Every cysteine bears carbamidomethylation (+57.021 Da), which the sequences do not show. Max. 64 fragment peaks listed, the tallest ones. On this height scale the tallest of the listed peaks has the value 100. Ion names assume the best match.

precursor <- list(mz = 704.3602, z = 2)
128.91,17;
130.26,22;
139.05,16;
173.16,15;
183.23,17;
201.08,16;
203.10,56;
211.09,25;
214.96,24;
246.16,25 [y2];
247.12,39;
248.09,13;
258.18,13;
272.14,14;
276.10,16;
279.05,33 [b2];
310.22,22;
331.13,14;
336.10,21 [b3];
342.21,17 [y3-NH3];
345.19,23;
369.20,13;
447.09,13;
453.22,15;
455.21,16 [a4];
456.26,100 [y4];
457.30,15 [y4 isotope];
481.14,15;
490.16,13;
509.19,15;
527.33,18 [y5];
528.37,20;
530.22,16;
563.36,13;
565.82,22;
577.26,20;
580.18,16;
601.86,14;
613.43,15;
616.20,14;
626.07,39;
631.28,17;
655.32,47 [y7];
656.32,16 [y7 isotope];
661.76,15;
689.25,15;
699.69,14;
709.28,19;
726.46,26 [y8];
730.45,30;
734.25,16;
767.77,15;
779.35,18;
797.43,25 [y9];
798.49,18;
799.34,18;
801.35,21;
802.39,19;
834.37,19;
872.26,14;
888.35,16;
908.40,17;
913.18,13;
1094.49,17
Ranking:
- MM(+15.99)GFQAAGAAPIVK: 55%
- M(+15.99)MGFQAAGAAPIVK: 40%
These differ only in where the modification sits.
Protein match: Threonine synthase (Tery_0140, Q11A39) | Taxon: Trichodesmium erythraeum

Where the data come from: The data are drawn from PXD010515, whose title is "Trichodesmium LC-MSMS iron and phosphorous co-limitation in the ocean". Sample from Trichodesmium erythraeum IMS101. Experimental condition: strain: IMS101. Enzymatic digestion was performed using trypsin. Measurements were performed with Orbitrap Fusion as the instrument. Low-resolution MS/MS; allow 0.5 m/z on fragment masses.